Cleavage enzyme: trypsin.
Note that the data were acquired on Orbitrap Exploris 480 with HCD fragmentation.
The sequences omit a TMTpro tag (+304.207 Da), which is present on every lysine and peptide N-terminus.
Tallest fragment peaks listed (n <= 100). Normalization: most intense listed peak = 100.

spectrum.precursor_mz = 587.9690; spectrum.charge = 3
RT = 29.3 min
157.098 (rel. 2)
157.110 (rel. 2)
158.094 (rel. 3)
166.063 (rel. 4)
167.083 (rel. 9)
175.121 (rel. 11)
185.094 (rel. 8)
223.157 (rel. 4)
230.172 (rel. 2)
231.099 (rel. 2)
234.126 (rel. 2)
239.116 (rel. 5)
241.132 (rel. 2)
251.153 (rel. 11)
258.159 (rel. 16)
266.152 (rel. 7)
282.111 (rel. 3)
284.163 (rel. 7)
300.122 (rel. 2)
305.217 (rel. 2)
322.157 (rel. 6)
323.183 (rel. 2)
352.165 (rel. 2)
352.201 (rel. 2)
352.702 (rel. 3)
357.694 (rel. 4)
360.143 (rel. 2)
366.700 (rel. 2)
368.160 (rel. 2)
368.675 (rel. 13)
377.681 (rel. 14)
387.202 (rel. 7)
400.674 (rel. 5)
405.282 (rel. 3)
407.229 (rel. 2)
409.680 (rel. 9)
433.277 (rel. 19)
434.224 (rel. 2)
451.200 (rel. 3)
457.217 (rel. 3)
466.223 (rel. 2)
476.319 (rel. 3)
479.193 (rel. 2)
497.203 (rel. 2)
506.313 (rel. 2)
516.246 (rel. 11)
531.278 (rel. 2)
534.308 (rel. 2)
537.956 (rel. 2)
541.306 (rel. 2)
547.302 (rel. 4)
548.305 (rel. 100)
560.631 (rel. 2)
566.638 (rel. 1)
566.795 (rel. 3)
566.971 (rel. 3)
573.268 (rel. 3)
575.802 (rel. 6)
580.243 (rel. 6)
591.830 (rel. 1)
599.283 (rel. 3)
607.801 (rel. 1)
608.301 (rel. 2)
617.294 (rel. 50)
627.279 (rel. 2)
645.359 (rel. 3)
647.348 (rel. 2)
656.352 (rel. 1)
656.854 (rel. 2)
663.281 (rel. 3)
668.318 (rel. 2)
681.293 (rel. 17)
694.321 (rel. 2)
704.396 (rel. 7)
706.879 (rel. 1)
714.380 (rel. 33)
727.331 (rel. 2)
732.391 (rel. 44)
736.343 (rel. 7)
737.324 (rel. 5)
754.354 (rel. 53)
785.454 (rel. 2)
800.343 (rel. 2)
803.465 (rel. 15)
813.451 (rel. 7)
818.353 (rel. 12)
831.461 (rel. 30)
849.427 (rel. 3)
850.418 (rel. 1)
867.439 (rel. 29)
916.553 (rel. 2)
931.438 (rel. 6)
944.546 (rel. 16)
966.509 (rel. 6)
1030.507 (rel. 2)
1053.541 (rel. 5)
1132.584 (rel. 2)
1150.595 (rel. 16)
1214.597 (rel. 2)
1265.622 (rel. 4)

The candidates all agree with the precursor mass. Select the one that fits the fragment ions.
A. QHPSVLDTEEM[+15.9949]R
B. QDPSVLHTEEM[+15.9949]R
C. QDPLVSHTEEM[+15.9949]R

QDPSVLHTEEM[+15.9949]R (B).

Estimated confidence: 99%
Peak assignments: 157.098: internal PS-28, 157.110: y1-18, 158.094: y1-17, 167.083: internal PS-18, 175.121: y1, 185.094: internal PS, 223.157: internal LH-28, 231.099: internal TE, 239.116: internal HT, 251.153: internal LH, 258.159: y2-64, 266.152: internal PSV-18, 282.111: y4-17^2, 284.163: internal PSV, 300.122: internal DPS, 305.217: whole tag, 322.157: y2, 352.201: internal LHT, 360.143: internal TEE, 368.160: internal HTE, 377.681: y6-64^2, 387.202: y3-64, 400.674: y6-18^2, 405.282: a1, 409.680: y6^2, 433.277: b1, 434.224: y7-64^2, 451.200: y3, 457.217: y7-18^2, 466.223: y7^2, 497.203: internal HTEE, 516.246: y4-64, 531.278: b2-17, 534.308: internal PSVLH, 541.306: b7^2, 548.305: b2, 566.638: parent-64^3, 566.971: parent-64^3 M+1, 575.802: y10-64^2, 580.243: y4, 591.830: b8^2, 599.283: y10-17^2, 607.801: y10^2, 608.301: y10^2 M+1, 617.294: y5-64, 645.359: b3, 647.348: b9-18^2, 656.352: b9^2, 656.854: b9^2 M+1, 663.281: y5-18, 681.293: y5, 704.396: a4, 714.380: b4-18, 732.391: b4, 754.354: y6-64, 800.343: y6-18, 803.465: a5, 813.451: b5-18, 818.353: y6, 831.461: b5, 867.439: y7-64, 916.553: a6, 931.438: y7, 944.546: b6, 966.509: y8-64, 1030.507: y8, 1053.541: y9-64, 1150.595: y10-64, 1214.597: y10, 1265.622: y11-64